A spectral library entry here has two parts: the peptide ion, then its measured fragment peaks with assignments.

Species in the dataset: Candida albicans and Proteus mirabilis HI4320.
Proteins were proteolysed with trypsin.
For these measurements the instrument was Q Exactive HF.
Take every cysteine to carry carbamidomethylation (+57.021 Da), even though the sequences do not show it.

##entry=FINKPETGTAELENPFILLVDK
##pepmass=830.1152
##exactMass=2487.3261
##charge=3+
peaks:
> 120.08:813 = F immonium
> 129.10:305 = y1-H2O
> 130.09:102 = y1-NH3
> 147.11:198 = y1
> 201.09:144 = internal-AE
> 209.09:123 = internal-PE-H2O
> 215.14:158
> 217.13:340 = internal-PF-CO
> 226.12:251
> 227.10:121 = internal-PE
> 227.18:211 = internal-IL
> 233.16:999 = a2
> 243.15:292 = b2-H2O
> 245.13:480 = internal-PF
> 261.16:409 = b2
> 262.14:461 = y2
> 328.15:118 = internal-PET
> 358.21:546 = internal-PFI
> 359.17:160 = internal-NPF
> 361.21:349 = y3
> 375.20:172 = b3
> 443.30:111
> 468.21:120
> 471.30:418 = internal-PFIL
> 472.25:118 = internal-NPFI
> 474.29:437 = y4
> 584.38:290 = internal-PFILL
> 587.38:477 = y5
> 686.29:199
> 700.46:244 = y6
> 781.37:103
> 799.38:130
> 847.53:162 = y7
> 928.44:246
> 944.58:552 = y8
> 1058.63:179 = y9
> 1059.57:175
> 1170.58:101 = b11-H2O
> 1187.67:117 = y10
> 1188.60:302 = b11
//
Est. probability: 99%

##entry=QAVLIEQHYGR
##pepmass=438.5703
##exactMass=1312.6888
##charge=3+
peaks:
> 120.08:387
> 129.07:135
> 129.10:401
> 130.09:238
> 136.08:259 = Y immonium
> 141.10:120
> 143.12:393
> 147.11:312
> 154.10:217
> 155.08:173
> 157.13:117
> 158.09:163 = y1-NH3
> 166.09:200
> 171.11:212
> 175.12:655 = y1
> 182.09:288 = b2-H2O
> 183.06:178
> 183.11:187
> 185.16:199
> 187.14:134
> 197.13:213
> 199.18:375
> 201.12:999
> 215.14:332
> 229.12:113
> 232.14:188 = y2
> 281.16:288 = b3-H2O
> 288.20:836
> 363.19:116
> 394.25:279 = b4-H2O
> 395.21:478 = y3
> 418.23:117
> 478.22:118
> 532.26:393 = y4
> 630.39:213
> 632.37:121
> 647.29:296
> 660.32:220 = y5
> 789.36:316 = y6
> 902.45:126 = y7
//
Est. probability: 99%

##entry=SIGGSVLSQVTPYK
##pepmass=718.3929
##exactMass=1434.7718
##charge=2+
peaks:
> 120.08:266
> 128.11:90
> 129.10:330 = y1-H2O
> 130.06:59
> 130.09:71 = y1-NH3
> 136.08:312 = Y immonium
> 147.11:166 = y1
> 155.08:95
> 158.09:58
> 169.13:66
> 171.11:65 = internal-IG
> 173.13:999 = a2
> 175.12:139
> 183.15:58
> 186.09:83
> 197.13:64
> 201.12:198 = b2
> 207.11:64
> 216.10:58 = internal-SQ
> 216.37:76
> 226.12:74
> 228.13:59 = internal-QV
> 233.13:114 = internal-PY-CO
> 235.11:59
> 255.15:62
> 261.12:65 = internal-PY
> 274.12:94
> 310.18:59 = y2
> 311.17:64
> 407.23:410 = y3
> 508.28:166 = y4
> 541.27:77
> 575.33:104
> 606.28:66
> 773.44:56
> 822.43:176 = y7
> 864.49:121
> 865.49:173
> 935.52:118 = y8
> 1235.63:74
//
Est. probability: 99%

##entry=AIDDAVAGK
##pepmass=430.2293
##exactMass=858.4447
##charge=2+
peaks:
> 120.08:137
> 129.10:441 = y1-H2O
> 130.09:210 = y1-NH3
> 131.12:56
> 136.06:77
> 136.08:165
> 143.12:138
> 147.11:375 = y1
> 157.13:999 = a2
> 158.09:197
> 171.11:131
> 175.12:657
> 182.13:69
> 183.11:82
> 185.13:235 = b2
> 186.12:83 = y2-H2O
> 187.07:86
> 198.09:59
> 200.14:57
> 204.13:284 = y2
> 229.13:294
> 231.06:229
> 246.15:59
> 251.15:66
> 260.20:107
> 267.12:57
> 274.10:71
> 275.17:442 = y3
> 276.17:104
> 288.20:60
> 302.10:432 = internal-DDA
> 360.03:67
> 374.24:81 = y4
> 401.16:135 = internal-DDAV
> 413.25:81
> 445.28:80 = y5
> 617.33:68
> 618.35:91
> 632.34:64
> 675.33:152 = y7
//
Est. probability: 99%

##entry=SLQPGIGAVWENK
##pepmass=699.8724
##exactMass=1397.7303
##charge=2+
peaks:
> 120.08:999
> 129.10:256 = y1-H2O
> 130.09:90 = y1-NH3
> 136.08:173
> 143.12:120
> 147.11:105 = y1
> 155.08:127
> 159.09:159 = W immonium
> 169.13:60
> 173.13:629 = a2
> 175.12:86
> 185.16:90
> 186.09:111
> 201.12:242 = b2
> 216.06:70
> 217.08:132
> 226.12:80
> 234.14:125
> 240.17:55
> 249.12:426
> 261.16:185 = y2
> 277.12:115
> 319.11:66
> 329.18:67 = b3
> 347.23:81
> 375.20:57
> 390.20:70 = y3
> 396.23:137 = internal-LQPG
> 436.22:59
> 446.17:60
> 467.30:67
> 488.28:63
> 495.29:79 = internal-PGIGAV
> 559.26:64
> 576.28:159 = y4
> 675.34:57 = y5
> 803.40:98 = y7
> 806.41:67
> 1070.57:185 = y10
> 1121.55:53
//
Est. probability: 99%

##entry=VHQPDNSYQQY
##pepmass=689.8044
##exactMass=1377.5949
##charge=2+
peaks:
> 120.08:225
> 129.07:159
> 129.10:612
> 130.09:112
> 136.06:168
> 136.08:999 = Y immonium
> 141.10:88
> 147.11:183
> 152.06:313
> 166.06:107
> 169.10:88
> 175.12:145
> 182.08:234 = y1
> 220.11:111
> 237.13:670 = b2
> 239.11:118
> 240.10:165
> 247.11:227
> 257.12:100
> 266.13:146
> 276.17:90
> 278.15:111
> 292.13:552 = y2-H2O
> 293.11:418 = y2-NH3
> 298.10:97
> 301.15:92
> 312.05:96
> 313.19:100
> 319.14:228
> 365.19:697 = b3
> 372.16:78
> 388.22:350
> 390.18:105
> 404.15:95
> 420.19:105 = y3-H2O
> 501.30:144
> 705.28:79 = internal-PDNSYQ
> 760.34:153 = b7-H2O
> 778.35:137 = b7
> 941.41:83 = b8
//
Est. probability: 99%